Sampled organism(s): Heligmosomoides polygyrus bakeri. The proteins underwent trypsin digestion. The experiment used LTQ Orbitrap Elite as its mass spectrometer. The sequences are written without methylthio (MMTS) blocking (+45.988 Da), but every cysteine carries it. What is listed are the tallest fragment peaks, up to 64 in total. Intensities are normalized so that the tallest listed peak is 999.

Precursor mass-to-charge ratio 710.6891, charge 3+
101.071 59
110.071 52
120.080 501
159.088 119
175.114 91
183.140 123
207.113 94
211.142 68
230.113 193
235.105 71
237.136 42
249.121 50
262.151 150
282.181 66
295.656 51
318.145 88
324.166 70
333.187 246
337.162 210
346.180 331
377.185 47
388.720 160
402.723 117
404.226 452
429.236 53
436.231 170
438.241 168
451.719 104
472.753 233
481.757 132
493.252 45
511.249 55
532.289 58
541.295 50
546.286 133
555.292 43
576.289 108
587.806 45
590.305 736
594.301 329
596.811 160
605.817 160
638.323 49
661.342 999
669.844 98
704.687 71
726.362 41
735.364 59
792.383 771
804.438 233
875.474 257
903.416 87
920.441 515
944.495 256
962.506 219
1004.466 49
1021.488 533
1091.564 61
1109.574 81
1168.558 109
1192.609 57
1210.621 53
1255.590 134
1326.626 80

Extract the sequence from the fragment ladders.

Precursor m/z = 710.6891, charge = 3+, neutral mass = 2129.045 Da.

y ladder, read from the C-terminal end, beginning with water plus a proton (19.018):
y2 262.151: +243.133 = perhaps D + K, or R + S (order unknown)
y3 333.187: +71.036 = A
y4 404.226: +71.039 = A
y5 590.305: +186.079 = W
y6 661.342: +71.037 = A
y7 792.383: +131.041 = M
y8 920.441: +128.058 = Q
y9 1021.488: +101.047 = T
y10 1168.558: +147.070 = F
y11 1255.590: +87.032 = S
y12 1326.626: +71.036 = A
Step from the last y ion to MH+: 803.43 = a gap, not read here

b series, read from the N-terminus, starting from a proton (1.007):
b 337.162: +336.155 = a gap, not read here
b 436.231: +99.069 = V
b 493.252: +57.021 = G
b 594.301: +101.049 = T
b 804.438: +210.137 = perhaps L/I + P (order unknown)
b 875.474: +71.036 = A
b 962.506: +87.032 = S
b 1109.574: +147.068 = F
b 1210.621: +101.047 = T

These steps get as far as [336.155]VGT[210.137]ASFTQMAWAA[243.133], leaving the gaps open.

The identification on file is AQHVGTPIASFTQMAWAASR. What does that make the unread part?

336.155: AQH, 336.155 by calculation
210.137: PI, 210.137 by calculation
243.133: SR, 243.133 by calculation
Its calculated mass is 2129.048 Da, and the precursor gives 2129.045.

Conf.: 99%
Identified fragments: y2+ (262.15); y3+ (333.19); y4+ (404.23); y5+ (590.31); y5++ (295.66); y6+ (661.34); y7+ (792.38); y8+ (920.44); y9+ (1021.49); y9++ (511.25); y10+ (1168.56); y11+ (1255.59); y12+ (1326.63); b3+ (337.16); b4+ (436.23); b5+ (493.25); b6+ (594.30); b7++ (346.18); b8+ (804.44); b8++ (402.72); b9+ (875.47); b9++ (438.24); b10+ (962.51); b10++ (481.76); b11+ (1109.57); b11++ (555.29); b12+ (1210.62); b12++ (605.82); b13++ (669.84); b14++ (735.36); y8-NH3+ (903.42); y8-H2O++ (451.72); y9-NH3+ (1004.47); b6-H2O+ (576.29); b9-H2O++ (429.24); b10-H2O+ (944.50); b10-H2O++ (472.75); b11-H2O+ (1091.56); b11-H2O++ (546.29); b12-H2O+ (1192.61); b12-H2O++ (596.81); b14-H2O++ (726.36); parent-H2O+++ (704.69); internal TQ (230.11); internal HV (237.14); internal FT (249.12); internal PIA (282.18); internal FTQ (377.19); imm Q (101.07); imm H (110.07); imm F (120.08)